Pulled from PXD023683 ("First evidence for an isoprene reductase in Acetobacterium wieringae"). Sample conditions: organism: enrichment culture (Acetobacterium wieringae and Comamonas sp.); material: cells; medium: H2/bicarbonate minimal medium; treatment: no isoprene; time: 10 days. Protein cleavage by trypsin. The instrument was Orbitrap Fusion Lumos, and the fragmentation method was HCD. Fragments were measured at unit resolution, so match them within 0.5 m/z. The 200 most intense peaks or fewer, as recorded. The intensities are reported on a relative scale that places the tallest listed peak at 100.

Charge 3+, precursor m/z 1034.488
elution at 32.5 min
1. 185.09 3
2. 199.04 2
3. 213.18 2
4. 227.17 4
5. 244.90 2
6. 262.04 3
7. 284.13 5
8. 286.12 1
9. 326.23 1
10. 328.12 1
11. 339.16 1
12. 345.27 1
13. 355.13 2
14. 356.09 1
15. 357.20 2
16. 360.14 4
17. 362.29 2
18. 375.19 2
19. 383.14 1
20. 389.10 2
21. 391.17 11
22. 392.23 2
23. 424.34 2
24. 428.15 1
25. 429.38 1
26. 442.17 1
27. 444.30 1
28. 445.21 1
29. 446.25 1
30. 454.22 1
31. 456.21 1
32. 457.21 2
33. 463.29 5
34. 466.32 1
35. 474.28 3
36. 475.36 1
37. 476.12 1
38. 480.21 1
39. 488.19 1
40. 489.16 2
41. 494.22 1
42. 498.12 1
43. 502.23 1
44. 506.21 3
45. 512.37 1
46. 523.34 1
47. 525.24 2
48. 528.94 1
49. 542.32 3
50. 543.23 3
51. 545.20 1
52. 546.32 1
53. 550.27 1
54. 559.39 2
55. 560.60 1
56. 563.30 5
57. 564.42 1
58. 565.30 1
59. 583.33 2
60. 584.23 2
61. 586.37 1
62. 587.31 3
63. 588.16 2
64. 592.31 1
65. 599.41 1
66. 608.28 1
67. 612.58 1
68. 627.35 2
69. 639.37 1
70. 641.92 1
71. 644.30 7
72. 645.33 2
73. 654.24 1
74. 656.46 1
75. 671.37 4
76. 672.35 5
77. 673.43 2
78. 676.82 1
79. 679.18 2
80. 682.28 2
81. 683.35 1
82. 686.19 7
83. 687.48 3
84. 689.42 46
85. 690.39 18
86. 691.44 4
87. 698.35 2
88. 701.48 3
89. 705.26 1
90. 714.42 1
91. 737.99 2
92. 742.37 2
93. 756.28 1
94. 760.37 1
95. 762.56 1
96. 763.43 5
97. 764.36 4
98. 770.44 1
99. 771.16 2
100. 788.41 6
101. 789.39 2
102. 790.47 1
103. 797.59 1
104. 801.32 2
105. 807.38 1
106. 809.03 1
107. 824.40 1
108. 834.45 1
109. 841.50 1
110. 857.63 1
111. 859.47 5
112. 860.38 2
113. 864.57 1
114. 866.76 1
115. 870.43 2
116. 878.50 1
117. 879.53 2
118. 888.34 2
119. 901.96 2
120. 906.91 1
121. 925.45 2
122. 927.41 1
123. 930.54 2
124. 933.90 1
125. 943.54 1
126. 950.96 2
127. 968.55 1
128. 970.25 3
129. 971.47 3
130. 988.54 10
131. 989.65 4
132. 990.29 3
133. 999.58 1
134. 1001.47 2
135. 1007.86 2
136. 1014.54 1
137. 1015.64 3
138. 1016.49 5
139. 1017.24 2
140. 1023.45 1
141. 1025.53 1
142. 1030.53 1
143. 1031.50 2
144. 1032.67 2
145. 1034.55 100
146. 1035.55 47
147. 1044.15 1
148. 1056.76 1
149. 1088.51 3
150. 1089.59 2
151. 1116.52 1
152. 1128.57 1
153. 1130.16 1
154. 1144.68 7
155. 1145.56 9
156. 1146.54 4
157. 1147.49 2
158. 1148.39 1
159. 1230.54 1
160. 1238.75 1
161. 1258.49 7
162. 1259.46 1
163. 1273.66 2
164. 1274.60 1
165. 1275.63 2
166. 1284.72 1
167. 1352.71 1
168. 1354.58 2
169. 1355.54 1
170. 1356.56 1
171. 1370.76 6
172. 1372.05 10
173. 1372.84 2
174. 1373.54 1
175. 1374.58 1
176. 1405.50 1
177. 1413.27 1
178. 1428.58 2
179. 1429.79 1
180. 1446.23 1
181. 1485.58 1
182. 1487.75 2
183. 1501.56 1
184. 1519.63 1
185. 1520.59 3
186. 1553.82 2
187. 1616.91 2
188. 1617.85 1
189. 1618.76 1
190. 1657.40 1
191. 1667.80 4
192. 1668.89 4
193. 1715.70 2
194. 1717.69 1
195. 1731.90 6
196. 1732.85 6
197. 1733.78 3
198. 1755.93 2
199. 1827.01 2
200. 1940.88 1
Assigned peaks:
213.18: b2
360.14: b3
362.29: y3
463.29: y4
474.28: b4
475.36: b4 isotope
587.31: b5
592.31: y5
644.30: b6
645.33: b6 isotope
671.37: y6-H2O
672.35: y6-NH3
673.43: y6-NH3 isotope
686.19: y13++
689.42: y6
690.39: y6 isotope
770.44: y7-H2O
788.41: y7
807.38: b7
841.50: y8-H2O
859.47: y8
860.38: y8 isotope
988.54: y9
989.65: y9 isotope
1014.54: b9-NH3
1031.50: b9
1128.57: b10
1144.68: y11
1258.49: y23++
1273.66: y12
1274.60: y12 isotope
1352.71: y13-H2O
1370.76: y13
1372.05: y25++
1487.75: b13
1731.90: b15
1732.85: b15 isotope
Assignment: LVM[Oxidation]NLGYSHPVEMEDPEGVEAVPETNTK (99%)
PTMs: oxidation on M3
Chemical formula: C133H209N33O48S2
Calculated mass: 3100.4369 Da
Matched intensity: 31%
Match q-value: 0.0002
Precursor neutral mass: 3100.442 Da
Order not shown by the fragments: L1-V2, S8-H9, V11-M13, E14-D15, G18-V19, N26-K28